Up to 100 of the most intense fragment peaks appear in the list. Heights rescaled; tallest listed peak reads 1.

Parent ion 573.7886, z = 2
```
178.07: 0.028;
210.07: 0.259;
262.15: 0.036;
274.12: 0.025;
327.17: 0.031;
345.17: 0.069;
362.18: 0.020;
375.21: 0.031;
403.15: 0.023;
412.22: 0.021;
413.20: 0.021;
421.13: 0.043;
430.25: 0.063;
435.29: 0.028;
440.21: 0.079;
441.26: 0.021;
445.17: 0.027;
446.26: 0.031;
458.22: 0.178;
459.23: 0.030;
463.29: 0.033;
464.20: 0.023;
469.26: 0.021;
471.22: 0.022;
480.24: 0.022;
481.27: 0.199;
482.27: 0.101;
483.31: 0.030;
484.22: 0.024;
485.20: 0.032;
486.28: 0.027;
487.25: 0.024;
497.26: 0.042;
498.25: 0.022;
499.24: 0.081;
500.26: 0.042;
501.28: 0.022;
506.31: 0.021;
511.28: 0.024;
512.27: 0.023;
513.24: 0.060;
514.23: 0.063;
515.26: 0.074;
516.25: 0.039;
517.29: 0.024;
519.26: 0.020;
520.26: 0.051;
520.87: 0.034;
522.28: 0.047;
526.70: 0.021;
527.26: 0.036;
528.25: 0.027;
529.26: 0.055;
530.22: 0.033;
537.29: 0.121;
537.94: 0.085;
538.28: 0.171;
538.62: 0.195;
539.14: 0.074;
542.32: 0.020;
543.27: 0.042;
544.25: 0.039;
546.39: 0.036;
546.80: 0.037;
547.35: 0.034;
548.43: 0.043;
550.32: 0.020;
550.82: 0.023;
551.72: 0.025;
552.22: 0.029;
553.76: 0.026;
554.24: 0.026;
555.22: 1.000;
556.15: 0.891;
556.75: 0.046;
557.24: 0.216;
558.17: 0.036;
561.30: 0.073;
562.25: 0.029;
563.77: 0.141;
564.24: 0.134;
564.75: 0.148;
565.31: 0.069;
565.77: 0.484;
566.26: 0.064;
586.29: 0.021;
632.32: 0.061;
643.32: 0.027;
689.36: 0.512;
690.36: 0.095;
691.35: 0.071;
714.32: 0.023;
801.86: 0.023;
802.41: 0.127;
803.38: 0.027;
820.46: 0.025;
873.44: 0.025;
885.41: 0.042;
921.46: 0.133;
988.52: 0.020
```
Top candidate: SADAIGADALSR
Reliability: 99%
Next best: none in contention
PTMs: none; Calculated mass: 1145.5677 Da; Precursor error: -4.4 ppm; Cleavages seen: 9 of 11; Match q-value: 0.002; Neutral mass: 1145.563 Da; Order not shown by the fragments: S1-A2, S11-R12
Labelled peaks:
262.15 → y2
274.12 → b3
327.17 → b4-H2O
345.17 → b4
375.21 → y3
430.25 → a5
440.21 → b5-H2O
441.26 → b5-H2O+i
446.26 → y4
458.22 → b5
459.23 → b5+i
497.26 → b6-H2O
515.26 → b6
543.27 → y5-H2O
561.30 → y5
562.25 → y5+i
564.75 → p-H2O²⁺
565.77 → p-NH3²⁺
586.29 → b7
632.32 → y6
689.36 → y7
690.36 → y7+i
802.41 → y8
803.38 → y8+i
873.44 → y9
885.41 → b10
988.52 → y10

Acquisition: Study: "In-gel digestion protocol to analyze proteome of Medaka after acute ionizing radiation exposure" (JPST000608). Enzyme: trypsin. Expect fragment mass errors of up to 0.5 m/z.